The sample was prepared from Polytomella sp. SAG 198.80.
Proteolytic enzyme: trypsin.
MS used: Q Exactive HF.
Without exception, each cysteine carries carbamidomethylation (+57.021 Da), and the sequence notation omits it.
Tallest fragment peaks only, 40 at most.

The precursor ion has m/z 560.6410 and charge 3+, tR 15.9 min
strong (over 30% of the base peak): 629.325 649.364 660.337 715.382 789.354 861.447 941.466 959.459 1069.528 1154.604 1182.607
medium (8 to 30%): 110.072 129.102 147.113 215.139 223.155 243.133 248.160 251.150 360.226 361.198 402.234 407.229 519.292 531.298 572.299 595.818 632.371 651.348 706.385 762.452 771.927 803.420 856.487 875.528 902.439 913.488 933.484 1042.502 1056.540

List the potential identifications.
#1 HIQLAIRNDEELTK: very strong, 99%

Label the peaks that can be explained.
147.113 [y1]; 248.160 [y2]; 715.382 [y12^2]; 771.927 [y13^2]; 251.150 [b2]; 531.298 [b9^2]; 595.818 [b10^2]; 660.337 [b11^2]; 129.102 [y1-18]; 706.385 [y12-18^2]; 361.198 [b3-18]; 223.155 [a2]; 110.072 [imm(H)]

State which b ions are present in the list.
b2, b9, b10 and b11.

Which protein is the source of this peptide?
Histone H2A (PPAR00522_LOCUS13584, A0A7S0V360, Polytomella parva), residues 82 to 95.

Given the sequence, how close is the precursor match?
The expected m/z is 560.6407, making the error +0.6 ppm.

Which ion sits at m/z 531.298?
Identity of m/z 531.298: b9^2 - the first 9 residues (HIQLAIRND), charge 2+.